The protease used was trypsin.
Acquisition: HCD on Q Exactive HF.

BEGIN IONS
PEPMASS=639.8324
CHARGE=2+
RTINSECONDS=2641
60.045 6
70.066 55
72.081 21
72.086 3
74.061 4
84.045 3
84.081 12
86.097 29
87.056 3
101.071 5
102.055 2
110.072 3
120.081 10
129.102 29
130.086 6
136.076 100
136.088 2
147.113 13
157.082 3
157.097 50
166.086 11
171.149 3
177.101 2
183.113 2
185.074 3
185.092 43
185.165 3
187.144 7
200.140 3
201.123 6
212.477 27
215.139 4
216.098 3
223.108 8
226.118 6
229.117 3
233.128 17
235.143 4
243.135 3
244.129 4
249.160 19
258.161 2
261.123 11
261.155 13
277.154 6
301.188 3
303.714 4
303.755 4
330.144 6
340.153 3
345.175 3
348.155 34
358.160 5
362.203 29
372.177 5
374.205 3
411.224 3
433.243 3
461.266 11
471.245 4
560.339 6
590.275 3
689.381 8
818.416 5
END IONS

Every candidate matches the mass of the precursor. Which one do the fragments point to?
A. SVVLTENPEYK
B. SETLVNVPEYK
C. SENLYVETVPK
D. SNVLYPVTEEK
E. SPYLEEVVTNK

Answer: E, SPYLEEVVTNK.

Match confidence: 99%
Explained peaks:
* 60.045 = a1
* 70.066 = imm P
* 72.081 = imm V
* 74.061 = imm T
* 84.045 = imm E-H2O
* 84.081 = imm K-NH3
* 86.097 = imm L/I
* 87.056 = imm N
* 102.055 = imm E
* 129.102 = y1-H2O
* 130.086 = y1-NH3
* 136.076 = imm Y
* 147.113 = y1
* 157.097 = a2
* 183.113 = internal VT-H2O
* 185.092 = b2
* 201.123 = internal VT
* 215.139 = internal LE-CO
* 216.098 = internal TN
* 229.117 = internal EV
* 233.128 = internal PY-CO
* 243.135 = internal LE
* 244.129 = y2-NH3
* 249.160 = internal YL-CO
* 261.123 = internal PY
* 261.155 = y2
* 277.154 = internal YL
* 330.144 = b3-H2O
* 345.175 = y3-NH3
* 348.155 = b3
* 358.160 = internal EEV
* 362.203 = y3
* 372.177 = internal LEE
* 374.205 = internal PYL
* 461.266 = y4
* 471.245 = internal LEEV
* 560.339 = y5
* 590.275 = b5
* 689.381 = y6
* 818.416 = y7